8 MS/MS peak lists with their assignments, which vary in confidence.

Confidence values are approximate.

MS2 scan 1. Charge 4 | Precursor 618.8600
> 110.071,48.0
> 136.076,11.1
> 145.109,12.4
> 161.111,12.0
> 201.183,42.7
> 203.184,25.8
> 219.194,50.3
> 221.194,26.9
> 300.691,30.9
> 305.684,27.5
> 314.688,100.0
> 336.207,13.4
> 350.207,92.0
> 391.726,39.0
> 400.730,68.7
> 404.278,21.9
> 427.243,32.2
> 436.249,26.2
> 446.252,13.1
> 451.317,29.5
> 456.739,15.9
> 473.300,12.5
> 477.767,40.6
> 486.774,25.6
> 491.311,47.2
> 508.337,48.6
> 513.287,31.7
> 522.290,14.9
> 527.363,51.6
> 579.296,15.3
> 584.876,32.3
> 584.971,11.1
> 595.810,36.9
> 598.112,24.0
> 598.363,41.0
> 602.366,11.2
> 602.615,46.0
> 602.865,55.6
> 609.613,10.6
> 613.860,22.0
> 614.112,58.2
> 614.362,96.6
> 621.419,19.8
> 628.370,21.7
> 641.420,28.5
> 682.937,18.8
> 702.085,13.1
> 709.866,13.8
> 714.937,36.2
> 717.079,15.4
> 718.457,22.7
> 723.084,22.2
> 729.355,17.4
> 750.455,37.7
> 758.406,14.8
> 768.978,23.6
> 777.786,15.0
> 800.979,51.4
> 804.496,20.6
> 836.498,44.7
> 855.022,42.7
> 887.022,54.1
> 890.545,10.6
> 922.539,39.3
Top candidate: (+304.21)-VSHATATAM(+15.99)LDK(+304.21)LGK(+304.21) as its M+1 isotope, probability 99%
Interpreted peaks: 314.688 = b3²⁺ | 614.362 = parent-NH3⁴⁺ | 350.207 = b4²⁺ | 400.730 = b5²⁺ | 614.112 = parent-H2O⁴⁺ | 602.865 = parent-CH4SO⁴⁺ M+1 | 887.022 = y11²⁺ | 527.363 = y4²⁺ | 800.979 = y9²⁺ | 508.337 = y2 | 110.071 = immonium H | 491.311 = b2 | 602.615 = parent-CH4SO⁴⁺ | 836.498 = y10²⁺ | 855.022 = y11-CH4SO²⁺ | 477.767 = b7-H2O²⁺ | 922.539 = y12²⁺ | 391.726 = b5-H2O²⁺ | 750.455 = y8²⁺ | 595.810 = b9²⁺ | 714.937 = y7²⁺ | 584.876 = y5²⁺ | 427.243 = b6-H2O²⁺ | 513.287 = b8-H2O²⁺ | 451.317 = y1 | 641.420 = y6²⁺ | 305.684 = b3-H2O²⁺ | 436.249 = b6²⁺ | 486.774 = b7²⁺ | 768.978 = y9-CH4SO²⁺ | 718.457 = y8-CH4SO²⁺ | 404.278 = b1 | 628.370 = b3 | 804.496 = y10-CH4SO²⁺ | 621.419 = y3 | 682.937 = y7-CH4SO²⁺ | 522.290 = b8²⁺ | 709.866 = b11²⁺ | 473.300 = b2-H2O | 890.545 = y12-CH4SO²⁺

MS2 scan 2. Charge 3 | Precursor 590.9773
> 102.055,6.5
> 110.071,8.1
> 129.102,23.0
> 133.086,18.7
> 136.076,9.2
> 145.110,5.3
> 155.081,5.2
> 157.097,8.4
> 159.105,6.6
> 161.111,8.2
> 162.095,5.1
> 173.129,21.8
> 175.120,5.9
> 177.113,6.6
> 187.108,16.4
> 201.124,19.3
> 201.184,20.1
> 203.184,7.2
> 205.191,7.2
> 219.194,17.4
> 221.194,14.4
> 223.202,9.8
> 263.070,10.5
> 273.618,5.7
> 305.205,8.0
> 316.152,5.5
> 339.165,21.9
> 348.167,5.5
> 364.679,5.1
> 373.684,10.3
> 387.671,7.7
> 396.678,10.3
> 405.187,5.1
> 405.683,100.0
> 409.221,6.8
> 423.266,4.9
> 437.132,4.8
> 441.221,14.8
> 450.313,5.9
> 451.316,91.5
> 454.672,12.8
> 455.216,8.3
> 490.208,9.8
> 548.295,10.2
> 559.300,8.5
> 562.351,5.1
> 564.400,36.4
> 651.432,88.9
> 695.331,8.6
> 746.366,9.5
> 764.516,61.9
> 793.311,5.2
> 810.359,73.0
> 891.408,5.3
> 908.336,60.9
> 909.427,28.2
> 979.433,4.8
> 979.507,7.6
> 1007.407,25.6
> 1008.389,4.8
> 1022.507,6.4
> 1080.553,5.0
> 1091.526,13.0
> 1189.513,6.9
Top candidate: (+304.21)-SS(+79.97)SM(+15.99)DVLSLK(+304.21), probability 50%; else (+304.21)-S(+79.97)SSM(+15.99)DVLSLK(+304.21), probability 30%; else (+304.21)-SSS(+79.97)M(+15.99)DVLSLK(+304.21), probability 20%
The doubt is over which residue is modified.
Interpreted peaks, taking the likeliest candidate: 451.316 = y1 | 651.432 = y3 | 810.359 = b5-H3PO4 | 764.516 = y4 | 908.336 = b5 | 564.400 = y2 | 909.427 = b6-H3PO4 | 1007.407 = b6 | 173.129 = internal LS-CO | 201.124 = internal LS | 263.070 = internal M(+15.99)D | 548.295 = b3-H3PO4 | 695.331 = b4-H3PO4 | 1189.513 = b8-H2O | 1022.507 = b7-H3PO4 | 793.311 = b4

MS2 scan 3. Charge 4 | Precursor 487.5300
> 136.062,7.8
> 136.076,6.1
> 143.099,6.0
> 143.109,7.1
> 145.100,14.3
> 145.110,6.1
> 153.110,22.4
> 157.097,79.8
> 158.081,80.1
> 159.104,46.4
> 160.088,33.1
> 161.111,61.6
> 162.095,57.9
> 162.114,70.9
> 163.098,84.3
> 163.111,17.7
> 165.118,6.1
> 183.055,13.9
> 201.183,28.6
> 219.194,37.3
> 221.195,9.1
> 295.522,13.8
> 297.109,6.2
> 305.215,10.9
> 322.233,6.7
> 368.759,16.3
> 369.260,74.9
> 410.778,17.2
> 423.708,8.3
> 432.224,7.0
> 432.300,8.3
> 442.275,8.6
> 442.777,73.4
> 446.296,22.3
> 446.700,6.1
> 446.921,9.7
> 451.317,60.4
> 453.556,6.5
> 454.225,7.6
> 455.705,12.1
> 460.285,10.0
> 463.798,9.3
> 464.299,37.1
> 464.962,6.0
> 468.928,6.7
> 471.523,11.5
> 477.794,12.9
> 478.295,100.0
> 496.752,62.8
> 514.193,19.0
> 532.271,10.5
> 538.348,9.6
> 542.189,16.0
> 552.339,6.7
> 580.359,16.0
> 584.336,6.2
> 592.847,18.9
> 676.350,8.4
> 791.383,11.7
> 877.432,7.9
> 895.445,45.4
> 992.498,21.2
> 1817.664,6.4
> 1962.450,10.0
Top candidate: (+304.21)-K(+304.21)FAPNY(+79.97)SK(+304.21), probability 95%
Interpreted peaks: 478.295 = b3²⁺ | 369.260 = b1²⁺ | 442.777 = b2²⁺ | 496.752 = y5²⁺ | 451.317 = y1 | 895.445 = y4 | 992.498 = y5 | 305.215 = tag ion | 532.271 = y6²⁺ | 538.348 = y2 | 877.432 = y4-H2O | 136.076 = immonium Y

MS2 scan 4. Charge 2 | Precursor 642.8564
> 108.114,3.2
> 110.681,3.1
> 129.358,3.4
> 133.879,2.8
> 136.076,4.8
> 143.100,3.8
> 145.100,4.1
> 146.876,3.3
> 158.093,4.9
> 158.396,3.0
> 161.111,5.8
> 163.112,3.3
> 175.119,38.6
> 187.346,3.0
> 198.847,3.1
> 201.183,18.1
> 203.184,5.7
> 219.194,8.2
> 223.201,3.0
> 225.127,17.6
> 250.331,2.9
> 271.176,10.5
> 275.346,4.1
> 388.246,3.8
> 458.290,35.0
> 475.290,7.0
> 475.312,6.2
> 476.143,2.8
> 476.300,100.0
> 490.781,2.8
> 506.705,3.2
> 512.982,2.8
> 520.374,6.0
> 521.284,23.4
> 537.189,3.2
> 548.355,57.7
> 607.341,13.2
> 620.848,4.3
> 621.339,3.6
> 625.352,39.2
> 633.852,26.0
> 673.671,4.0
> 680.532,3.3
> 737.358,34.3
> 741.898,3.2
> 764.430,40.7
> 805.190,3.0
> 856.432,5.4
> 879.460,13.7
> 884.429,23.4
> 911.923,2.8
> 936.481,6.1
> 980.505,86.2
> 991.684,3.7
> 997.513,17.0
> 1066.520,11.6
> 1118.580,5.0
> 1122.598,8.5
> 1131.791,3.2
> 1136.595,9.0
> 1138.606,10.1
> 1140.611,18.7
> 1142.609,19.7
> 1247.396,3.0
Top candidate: (+304.21)-TDTDFIIR, probability 99%
Interpreted peaks: 548.355 = y4 | 764.430 = y6 | 175.119 = y1 | 737.358 = b4 | 633.852 = parent-H2O²⁺ | 521.284 = b2 | 884.429 = b5 | 997.513 = b6 | 879.460 = y7 | 271.176 = y2-NH3 | 856.432 = a5 | 158.093 = y1-NH3

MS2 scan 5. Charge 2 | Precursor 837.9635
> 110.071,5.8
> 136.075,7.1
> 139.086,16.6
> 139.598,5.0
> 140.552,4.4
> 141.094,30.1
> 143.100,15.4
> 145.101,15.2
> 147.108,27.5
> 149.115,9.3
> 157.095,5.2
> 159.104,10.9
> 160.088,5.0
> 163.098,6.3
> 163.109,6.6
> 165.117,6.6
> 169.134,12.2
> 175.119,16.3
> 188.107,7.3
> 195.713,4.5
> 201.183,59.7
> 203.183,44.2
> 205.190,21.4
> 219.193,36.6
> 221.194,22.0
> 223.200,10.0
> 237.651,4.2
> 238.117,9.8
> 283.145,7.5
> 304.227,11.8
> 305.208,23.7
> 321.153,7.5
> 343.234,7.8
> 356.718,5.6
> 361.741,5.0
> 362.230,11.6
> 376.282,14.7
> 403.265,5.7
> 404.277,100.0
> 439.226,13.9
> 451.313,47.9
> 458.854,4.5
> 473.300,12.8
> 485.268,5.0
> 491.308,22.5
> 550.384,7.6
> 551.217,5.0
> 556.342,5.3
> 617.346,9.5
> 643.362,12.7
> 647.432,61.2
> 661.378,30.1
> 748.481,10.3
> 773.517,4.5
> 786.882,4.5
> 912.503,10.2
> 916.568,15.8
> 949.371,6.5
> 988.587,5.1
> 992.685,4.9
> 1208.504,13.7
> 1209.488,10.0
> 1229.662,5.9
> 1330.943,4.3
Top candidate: (+304.21)-VSTS(+79.97)PATPVK(+304.21), probability 75%; else (+304.21)-VST(+79.97)SPATPVK(+304.21), probability 20%
The doubt is over which residue is modified.
Interpreted peaks, taking the likeliest candidate: 404.277 = b1 | 647.432 = y3 | 451.313 = y1 | 661.378 = b4-H3PO4 | 305.208 = tag ion | 491.308 = b2 | 916.568 = y6 | 376.282 = a1 | 473.300 = b2-H2O | 748.481 = y4 | 550.384 = y2

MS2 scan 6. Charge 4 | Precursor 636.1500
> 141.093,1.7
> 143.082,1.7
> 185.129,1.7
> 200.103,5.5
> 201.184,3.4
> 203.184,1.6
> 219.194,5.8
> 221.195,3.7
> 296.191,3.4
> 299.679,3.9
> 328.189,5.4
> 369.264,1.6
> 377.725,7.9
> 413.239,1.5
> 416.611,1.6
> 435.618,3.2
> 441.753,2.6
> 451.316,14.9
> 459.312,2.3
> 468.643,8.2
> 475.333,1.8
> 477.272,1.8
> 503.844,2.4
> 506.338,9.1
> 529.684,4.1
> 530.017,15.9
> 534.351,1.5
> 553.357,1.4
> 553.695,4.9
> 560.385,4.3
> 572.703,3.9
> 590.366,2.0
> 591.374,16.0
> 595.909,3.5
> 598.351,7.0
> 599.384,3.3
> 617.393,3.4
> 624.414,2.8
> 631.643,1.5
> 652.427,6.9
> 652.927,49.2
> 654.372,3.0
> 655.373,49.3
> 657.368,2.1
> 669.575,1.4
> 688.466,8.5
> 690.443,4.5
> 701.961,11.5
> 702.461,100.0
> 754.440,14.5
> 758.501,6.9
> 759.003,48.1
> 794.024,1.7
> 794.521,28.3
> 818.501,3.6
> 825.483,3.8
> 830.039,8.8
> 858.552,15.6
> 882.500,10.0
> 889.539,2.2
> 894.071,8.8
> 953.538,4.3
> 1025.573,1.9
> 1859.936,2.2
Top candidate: (+304.21)-K(+304.21)IVGIAGGVLAAGAVGM(+15.99)K(+304.21) as its M+1 isotope, probability 99%
Interpreted peaks: 702.461 = b9²⁺ | 655.373 = y3 | 652.927 = b8²⁺ | 759.003 = b10²⁺ | 794.521 = b11²⁺ | 591.374 = y3-CH4SO | 858.552 = b13²⁺ | 451.316 = y1 | 754.440 = y4 | 882.500 = y6 | 894.071 = b14²⁺ | 830.039 = b12²⁺ | 377.725 = y4²⁺ | 598.351 = y2 | 200.103 = internal AAG | 328.189 = y3²⁺ | 690.443 = y4-CH4SO | 560.385 = b5²⁺ | 953.538 = y7 | 299.679 = y2²⁺ | 825.483 = y5 | 818.501 = y6-CH4SO | 595.909 = b6²⁺ | 296.191 = y3-CH4SO²⁺ | 624.414 = b7²⁺ | 441.753 = y6²⁺ | 503.844 = b4²⁺ | 889.539 = y7-CH4SO | 477.272 = y7²⁺ | 475.333 = b3²⁺ | 143.082 = internal AA | 185.129 = internal IA | 369.264 = b1²⁺ | 631.643 = parent-NH3⁴⁺ | 534.351 = y2-CH4SO | 413.239 = y5²⁺

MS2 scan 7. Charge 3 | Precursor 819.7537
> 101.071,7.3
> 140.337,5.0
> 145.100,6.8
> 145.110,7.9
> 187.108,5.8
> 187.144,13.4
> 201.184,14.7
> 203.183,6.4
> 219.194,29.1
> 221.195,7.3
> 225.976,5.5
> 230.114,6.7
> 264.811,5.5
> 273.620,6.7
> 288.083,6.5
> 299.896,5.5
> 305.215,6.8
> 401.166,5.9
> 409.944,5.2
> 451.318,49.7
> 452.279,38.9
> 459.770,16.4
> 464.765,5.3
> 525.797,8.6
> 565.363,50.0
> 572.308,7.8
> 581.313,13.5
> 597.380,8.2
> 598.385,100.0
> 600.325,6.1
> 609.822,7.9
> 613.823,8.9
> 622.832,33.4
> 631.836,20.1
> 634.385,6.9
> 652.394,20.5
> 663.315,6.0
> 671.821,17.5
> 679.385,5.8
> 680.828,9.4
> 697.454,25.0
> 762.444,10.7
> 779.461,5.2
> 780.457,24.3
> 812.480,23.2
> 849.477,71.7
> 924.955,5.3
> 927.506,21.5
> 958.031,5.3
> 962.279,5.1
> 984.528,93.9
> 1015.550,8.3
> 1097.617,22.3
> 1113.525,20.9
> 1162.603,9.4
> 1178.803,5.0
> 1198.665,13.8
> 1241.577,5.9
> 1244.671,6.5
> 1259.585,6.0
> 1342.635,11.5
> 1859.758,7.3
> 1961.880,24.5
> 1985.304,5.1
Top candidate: (+304.21)-FLSQS(+79.97)PSQTLGDDVFK(+304.21), probability 98%
Interpreted peaks: 598.385 = y2 | 984.528 = y6 | 849.477 = b5-H3PO4 | 565.363 = b2 | 451.318 = y1 | 452.279 = b1 | 697.454 = y3 | 780.457 = b4 | 812.480 = y4 | 1097.617 = y7 | 927.506 = y5 | 1113.525 = b7-H2O | 652.394 = b3 | 1198.665 = y8 | 1342.635 = b9-H2O | 762.444 = b4-H2O | 101.071 = immonium Q | 634.385 = b3-H2O | 305.215 = tag ion | 230.114 = internal QT | 288.083 = internal GDD | 1259.585 = b8 | 1241.577 = b8-H2O | 401.166 = internal LGDD

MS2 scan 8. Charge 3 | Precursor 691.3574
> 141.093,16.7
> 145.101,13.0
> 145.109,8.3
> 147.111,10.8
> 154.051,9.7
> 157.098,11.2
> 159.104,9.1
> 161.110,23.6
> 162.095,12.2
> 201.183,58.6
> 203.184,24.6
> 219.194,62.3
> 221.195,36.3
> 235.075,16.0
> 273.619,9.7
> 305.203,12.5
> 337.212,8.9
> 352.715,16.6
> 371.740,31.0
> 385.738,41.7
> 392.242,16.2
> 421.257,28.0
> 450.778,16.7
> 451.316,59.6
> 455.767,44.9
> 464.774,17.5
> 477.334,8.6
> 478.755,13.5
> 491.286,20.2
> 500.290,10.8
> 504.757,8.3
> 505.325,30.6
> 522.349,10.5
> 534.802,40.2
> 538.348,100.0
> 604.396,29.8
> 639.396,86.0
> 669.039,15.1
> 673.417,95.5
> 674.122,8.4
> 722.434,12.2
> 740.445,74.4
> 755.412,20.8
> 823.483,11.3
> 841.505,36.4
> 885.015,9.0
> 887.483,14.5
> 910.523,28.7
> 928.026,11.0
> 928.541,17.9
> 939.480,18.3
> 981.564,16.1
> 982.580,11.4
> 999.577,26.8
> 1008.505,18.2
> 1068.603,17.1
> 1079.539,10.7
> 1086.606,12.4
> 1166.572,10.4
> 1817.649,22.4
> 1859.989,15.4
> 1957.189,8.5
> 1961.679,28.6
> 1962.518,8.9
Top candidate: (+304.21)-SIVS(+79.97)PASASM(+15.99)TTSK(+304.21) as its M+1 isotope, probability 99%
Interpreted peaks: 538.348 = y2 | 673.417 = b4-H3PO4 | 639.396 = y3 | 740.445 = y4 | 451.316 = y1 | 841.505 = b6-H3PO4 | 505.325 = b2 | 604.396 = b3 | 910.523 = y6-CH4SO | 999.577 = b8-H3PO4 | 939.480 = b6 | 1008.505 = b7-H2O | 928.541 = b7-H3PO4 | 392.242 = b1 | 235.075 = internal SM(+15.99) | 887.483 = y5 | 478.755 = y6-H2O²⁺ | 1086.606 = b9-H3PO4 | 722.434 = y4-H2O | 823.483 = y5-CH4SO | 1079.539 = b8-H2O | 1166.572 = b9-H2O | 477.334 = a2

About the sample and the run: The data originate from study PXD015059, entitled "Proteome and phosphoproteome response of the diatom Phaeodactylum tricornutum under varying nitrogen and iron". The sample was obtained from Phaeodactylum tricornutum. Trypsin digestion, iTRAQ 8-plex labelling, fractionation, IMAC phosphopeptide enrichment for phospho runs, LC-MS/MS on LTQ Orbitrap Velos or Velos Pro. Instrument for these spectra: LTQ Orbitrap Velos.